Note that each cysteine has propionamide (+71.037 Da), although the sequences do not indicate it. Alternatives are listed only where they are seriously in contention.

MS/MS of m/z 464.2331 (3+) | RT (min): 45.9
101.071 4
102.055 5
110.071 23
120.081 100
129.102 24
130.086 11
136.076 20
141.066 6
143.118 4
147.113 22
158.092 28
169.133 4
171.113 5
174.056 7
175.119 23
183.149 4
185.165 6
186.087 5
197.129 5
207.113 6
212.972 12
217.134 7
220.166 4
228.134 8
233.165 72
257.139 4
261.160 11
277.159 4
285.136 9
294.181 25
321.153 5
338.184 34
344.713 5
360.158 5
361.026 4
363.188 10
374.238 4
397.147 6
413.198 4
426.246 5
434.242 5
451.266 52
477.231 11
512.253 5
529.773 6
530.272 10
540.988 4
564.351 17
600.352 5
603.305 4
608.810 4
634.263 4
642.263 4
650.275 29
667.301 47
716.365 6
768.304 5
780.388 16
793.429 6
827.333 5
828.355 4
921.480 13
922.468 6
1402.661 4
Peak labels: 101.071 is Imm-Q | 110.071 is Imm-H | 120.081 is Imm-F | 136.076 is Imm-Y | 158.092 is a2 | 175.119 is y1 | 186.087 is b2 | 257.139 is internal-FH-CO | 285.136 is internal-FH | 321.153 is y2-NH3 | 338.184 is y2 | 434.242 is y3-NH3 | 451.266 is y3 | 529.773 is y8^2 | 564.351 is y4 | 603.305 is y9^2 | 793.429 is y6 | 827.333 is b7 | 921.480 is y7
Peptide call: NAFHQNDLIYR
Certainty: 99%
Modified residues: none
Calculated monoisotopic mass: 1389.6789 Da
Share of listed intensity explained: 44%
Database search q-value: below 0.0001
Neutral mass: 1389.677 Da

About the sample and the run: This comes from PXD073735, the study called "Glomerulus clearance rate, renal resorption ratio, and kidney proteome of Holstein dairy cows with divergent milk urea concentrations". Sample species: Bos taurus. Digest: trypsin. Instrument: Q Exactive HF.